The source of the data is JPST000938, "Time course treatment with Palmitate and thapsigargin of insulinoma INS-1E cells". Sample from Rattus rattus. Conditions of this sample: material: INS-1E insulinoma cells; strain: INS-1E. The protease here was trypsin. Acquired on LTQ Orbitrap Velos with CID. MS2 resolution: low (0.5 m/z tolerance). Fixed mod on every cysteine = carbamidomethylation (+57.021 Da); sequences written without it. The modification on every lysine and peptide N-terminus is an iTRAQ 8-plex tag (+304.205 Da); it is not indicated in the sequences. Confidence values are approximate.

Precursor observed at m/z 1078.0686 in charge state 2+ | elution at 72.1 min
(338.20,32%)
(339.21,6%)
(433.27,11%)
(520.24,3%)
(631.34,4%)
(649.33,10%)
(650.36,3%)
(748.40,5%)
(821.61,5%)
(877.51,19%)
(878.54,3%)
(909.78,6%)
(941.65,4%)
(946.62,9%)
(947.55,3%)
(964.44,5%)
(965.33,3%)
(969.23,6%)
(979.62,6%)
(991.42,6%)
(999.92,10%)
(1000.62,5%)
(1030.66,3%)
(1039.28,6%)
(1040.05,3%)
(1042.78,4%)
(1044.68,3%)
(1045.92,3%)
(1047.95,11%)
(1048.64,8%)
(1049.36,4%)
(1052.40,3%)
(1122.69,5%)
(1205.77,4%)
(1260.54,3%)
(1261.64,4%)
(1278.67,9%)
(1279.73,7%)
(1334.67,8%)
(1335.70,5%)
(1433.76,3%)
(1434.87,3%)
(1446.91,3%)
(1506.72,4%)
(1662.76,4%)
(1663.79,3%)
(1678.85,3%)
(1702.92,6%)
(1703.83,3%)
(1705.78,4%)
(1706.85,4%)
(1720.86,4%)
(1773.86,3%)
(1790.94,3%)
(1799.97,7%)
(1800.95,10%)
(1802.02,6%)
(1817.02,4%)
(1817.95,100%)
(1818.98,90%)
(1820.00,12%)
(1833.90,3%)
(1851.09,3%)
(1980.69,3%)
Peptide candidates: {"QSEVESIQEVLRDYR": 0.99}
Error: +0.1 ppm
Order taken from the database: I7-Q8, L11-R12, Y14-R15
Fragment ions: 338.20 y2 | 433.27 b1 | 520.24 b2 | 631.34 b3-H2O | 649.33 b3 | 650.36 b3 isotope | 748.40 b4 | 821.61 y6 | 877.51 b5 | 878.54 b5 isotope | 946.62 b6-H2O | 964.44 b6 | 965.33 b6 isotope | 1205.77 b8 | 1261.64 y10-NH3 | 1278.67 y10 | 1279.73 y10 isotope | 1334.67 b9 | 1335.70 b9 isotope | 1433.76 b10 | 1434.87 b10 isotope | 1506.72 y12 | 1702.92 b12 | 1703.83 b12 isotope | 1705.78 y14-NH3 | 1706.85 y14-NH3 isotope | 1799.97 b13-H2O | 1800.95 b13-NH3 | 1802.02 b13-NH3 isotope | 1817.95 b13 | 1818.98 b13 isotope